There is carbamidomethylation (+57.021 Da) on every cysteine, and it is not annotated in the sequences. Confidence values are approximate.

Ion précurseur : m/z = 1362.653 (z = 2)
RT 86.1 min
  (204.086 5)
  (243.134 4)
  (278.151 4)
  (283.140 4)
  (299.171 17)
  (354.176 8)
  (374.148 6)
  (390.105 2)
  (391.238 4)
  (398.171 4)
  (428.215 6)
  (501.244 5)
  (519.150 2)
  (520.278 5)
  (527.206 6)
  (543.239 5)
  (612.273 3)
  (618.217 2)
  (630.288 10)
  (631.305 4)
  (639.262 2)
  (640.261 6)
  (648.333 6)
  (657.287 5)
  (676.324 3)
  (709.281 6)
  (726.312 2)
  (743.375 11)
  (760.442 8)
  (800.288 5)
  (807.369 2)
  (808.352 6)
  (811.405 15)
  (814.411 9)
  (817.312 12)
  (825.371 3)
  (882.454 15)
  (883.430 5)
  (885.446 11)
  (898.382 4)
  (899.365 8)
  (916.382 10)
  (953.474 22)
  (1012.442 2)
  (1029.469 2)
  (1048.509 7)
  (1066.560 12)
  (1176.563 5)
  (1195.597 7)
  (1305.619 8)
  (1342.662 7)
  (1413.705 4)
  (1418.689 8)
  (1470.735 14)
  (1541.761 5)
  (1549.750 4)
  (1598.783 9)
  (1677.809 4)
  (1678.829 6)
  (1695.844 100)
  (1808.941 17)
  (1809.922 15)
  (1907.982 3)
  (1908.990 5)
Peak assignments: y16 (1695.844), y8 (953.474), y17 (1808.941), b3 (299.171), y6 (811.405), y7 (882.454), y13 (1470.735), b7 (817.312), y9 (1066.560), b8 (916.382), y15 (1598.783), y24^2 (1305.619), b8-17 (899.365), internal-PGAGA (354.176), y10 (1195.597), y11 (1342.662), b4 (428.215), b6-17 (640.261), internal-NCV (374.148), y16-17 (1678.829), y5 (648.333), b5 (543.239), y4 (520.278), b7-17 (800.288), internal-PGAGAF (501.244), y14 (1541.761), b6 (657.287), y18 13C (1908.990), y5-17 (631.305), b8-18 (898.382), y3 (391.238), y16-18 (1677.809), internal-PGAG (283.140), internal-IE (243.134), y12 (1413.705), y2 (278.151), y18 (1907.982), internal-DNC (390.105), b9 (1029.469), b9-17 (1012.442), internal-EDNC (519.150), b6-18 (639.262)
Candidates:
1. NAIEDNCVLPGAGAFEIAAYQELMK, 99%
Modifications: only the fixed ones; Intensity explained: 74%; Bond coverage: 22 of 24; Protein: T-complex protein 1 subunit zeta (DPMN_011215, A0A9D4N4L4); Residues: 400-424; Organism: Dreissena polymorpha; Neutral mass: 2723.291 Da; Stretches of unproven order: A2-I3, M24-K25

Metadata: The sample was sourced from Dreissena polymorpha. Digestion of the proteins employed trypsin. The instrument used was Q Exactive.